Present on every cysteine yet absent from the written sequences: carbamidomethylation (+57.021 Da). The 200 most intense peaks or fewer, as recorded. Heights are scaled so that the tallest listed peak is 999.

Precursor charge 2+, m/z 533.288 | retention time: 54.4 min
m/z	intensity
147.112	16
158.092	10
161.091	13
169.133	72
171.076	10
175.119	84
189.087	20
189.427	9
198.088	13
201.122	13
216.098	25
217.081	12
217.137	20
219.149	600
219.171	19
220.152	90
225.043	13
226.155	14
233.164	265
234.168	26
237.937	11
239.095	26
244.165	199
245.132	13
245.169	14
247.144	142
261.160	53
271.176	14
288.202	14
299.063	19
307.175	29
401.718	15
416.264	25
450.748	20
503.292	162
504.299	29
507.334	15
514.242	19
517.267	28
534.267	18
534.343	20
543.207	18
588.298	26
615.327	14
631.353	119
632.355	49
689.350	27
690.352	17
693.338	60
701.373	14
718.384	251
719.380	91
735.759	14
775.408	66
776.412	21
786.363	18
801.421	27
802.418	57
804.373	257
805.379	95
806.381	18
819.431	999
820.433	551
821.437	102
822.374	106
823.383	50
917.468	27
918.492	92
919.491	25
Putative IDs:
1. FVTSQSQLR | 0.99
Modified residues: none
Formula: C46H76N14O15
Monoisotopic mass: 1064.5615 Da
Backbone bonds with an ion: 8 of 8
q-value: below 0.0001
Order not fixed by the main ion series: none
Annotated peaks: 819.43 = y7 | 219.15 = a2 | 820.43 = y7 13C | 718.38 = y6 | 503.29 = y4 | 247.14 = b2 | 631.35 = y5 | 821.44 = y7 13C2 | 918.49 = y8 | 220.15 = a2 13C | 175.12 = y1 | 632.36 = y5 13C | 504.30 = y4 13C | 307.18 = y5-H2O++ | 801.42 = y7-H2O | 919.49 = y8 13C | 416.26 = y3 | 216.10 = SQ internal | 189.09 = TS internal | 450.75 = y8-H2O++ | 288.20 = y2 | 271.18 = y2-NH3 | 161.09 = TS-CO internal | 201.12 = VT internal | 198.09 = SQ-H2O internal | 171.08 = TS-H2O internal | 158.09 = y1-NH3

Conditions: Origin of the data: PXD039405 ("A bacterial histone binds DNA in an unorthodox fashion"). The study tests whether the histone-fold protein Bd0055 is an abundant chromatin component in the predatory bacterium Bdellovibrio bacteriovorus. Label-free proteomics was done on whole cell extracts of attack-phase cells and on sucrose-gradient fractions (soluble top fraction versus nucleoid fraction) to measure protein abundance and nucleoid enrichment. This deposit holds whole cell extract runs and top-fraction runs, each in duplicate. Digested with trypsin. The experiment used HCD for fragmentation.